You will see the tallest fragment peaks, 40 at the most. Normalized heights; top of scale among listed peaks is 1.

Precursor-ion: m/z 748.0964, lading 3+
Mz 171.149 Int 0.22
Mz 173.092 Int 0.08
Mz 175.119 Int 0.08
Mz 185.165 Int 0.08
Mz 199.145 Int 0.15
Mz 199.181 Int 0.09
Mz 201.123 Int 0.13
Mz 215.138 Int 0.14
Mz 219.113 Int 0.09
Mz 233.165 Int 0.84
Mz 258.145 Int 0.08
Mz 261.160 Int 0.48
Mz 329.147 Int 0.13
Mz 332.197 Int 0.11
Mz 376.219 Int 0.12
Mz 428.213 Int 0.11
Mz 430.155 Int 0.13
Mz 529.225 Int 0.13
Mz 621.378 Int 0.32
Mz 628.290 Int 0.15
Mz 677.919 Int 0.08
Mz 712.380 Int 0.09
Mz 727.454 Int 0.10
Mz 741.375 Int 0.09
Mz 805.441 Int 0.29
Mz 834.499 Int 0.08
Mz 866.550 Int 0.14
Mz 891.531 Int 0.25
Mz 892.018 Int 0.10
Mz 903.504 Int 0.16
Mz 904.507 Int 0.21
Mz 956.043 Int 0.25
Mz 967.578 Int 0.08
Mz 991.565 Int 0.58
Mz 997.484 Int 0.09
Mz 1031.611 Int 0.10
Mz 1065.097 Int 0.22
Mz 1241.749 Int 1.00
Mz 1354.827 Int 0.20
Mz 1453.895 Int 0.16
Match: IFAENDVVIPLKDVSLLTQK
Match probability: 0.99
Modified residues: none
Elemental formula: C103H172N24O31
Calculated mass: 2241.2620 Da
Error: +2.4 ppm
Cleavages seen: 9 of 19
Protein match: Carboxymethylenebutenolidase homolog (CMBL, Q96DG6)
Measured neutral mass: 2241.267 Da
Residues whose order the peaks leave open: E4-N5, D6-V7, P10-L11, K12-L17, T18-K20
Peak identities:
ion	m/z
int. VV-CO	171.149
int. VV	199.145
int. SL	201.123
int. LT	215.138
int. FA	219.113
a2	233.165
y2-NH3	258.145
b2	261.160
int. NDV	329.147
b3	332.197
y3	376.219
int. NDVV	428.213
int. AEND	430.155
y11 2+	621.378
y12 2+	677.919
y13 2+	727.454
y15 2+	834.499
y17 2+	956.043
y18 2+	991.565
y9	1031.611
y19 2+	1065.097
y11	1241.749
y12	1354.827
y13	1453.895

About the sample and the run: Sample from Homo sapiens. The method of fragmentation was HCD.